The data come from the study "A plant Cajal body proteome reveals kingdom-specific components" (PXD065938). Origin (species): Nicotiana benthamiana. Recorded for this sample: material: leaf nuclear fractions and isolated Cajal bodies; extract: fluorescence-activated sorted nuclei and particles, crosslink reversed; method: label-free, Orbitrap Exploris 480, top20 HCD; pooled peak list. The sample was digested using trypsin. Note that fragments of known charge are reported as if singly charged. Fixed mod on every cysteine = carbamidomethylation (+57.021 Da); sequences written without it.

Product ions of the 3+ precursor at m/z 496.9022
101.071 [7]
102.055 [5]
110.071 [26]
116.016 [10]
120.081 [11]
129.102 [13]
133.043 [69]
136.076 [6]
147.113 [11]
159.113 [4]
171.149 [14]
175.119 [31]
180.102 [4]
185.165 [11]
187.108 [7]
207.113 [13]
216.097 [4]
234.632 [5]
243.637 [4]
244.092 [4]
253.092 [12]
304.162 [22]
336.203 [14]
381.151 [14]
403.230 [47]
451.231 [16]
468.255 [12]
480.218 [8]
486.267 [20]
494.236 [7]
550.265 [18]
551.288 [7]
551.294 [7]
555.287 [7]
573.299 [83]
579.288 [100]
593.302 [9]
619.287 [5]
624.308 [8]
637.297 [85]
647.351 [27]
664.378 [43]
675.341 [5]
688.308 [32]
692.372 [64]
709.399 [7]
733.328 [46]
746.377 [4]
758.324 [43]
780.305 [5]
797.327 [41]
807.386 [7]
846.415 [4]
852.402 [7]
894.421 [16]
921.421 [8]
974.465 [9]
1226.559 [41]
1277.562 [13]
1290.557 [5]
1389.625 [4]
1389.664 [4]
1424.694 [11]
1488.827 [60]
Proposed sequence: VVHDQLCSM(+15.99)VER
Estimated confidence: very high, 99%
Modified residues: oxidation on M9
Molecular formula: C60H101N19O21S2
Monoisotopic mass: 1487.6861 Da
Cleavages seen: 11 of 11
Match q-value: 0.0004
Neutral mass: 1487.685 Da
Residues the ladder does not order: none
Assigned peaks: 175.12: y1, 304.16: y2, 403.23: y3, 550.27: y4, 637.30: y5, 797.33: y6, 1290.56: y10, 1389.63: y11, 336.20: b3, 451.23: b4, 579.29: b5, 692.37: b6, 852.40: b7, 486.27: y4-CH4SO, 573.30: y5-CH4SO, 619.29: y5-H2O, 733.33: y6-CH4SO, 780.31: y6-NH3, 846.42: y7-CH4SO, 1226.56: y10-CH4SO, 675.34: b6-NH3, 921.42: b8-H2O, 171.15: a2, 551.29: a5, 664.38: a6, 216.10: int DQ-CO, 244.09: int DQ, 253.09: int HD, 381.15: int HDQ, 480.22: int VHDQ, 494.24: int HDQL, 101.07: imm. Q, 102.06: imm. E, 110.07: imm. H, 133.04: imm. C(cam)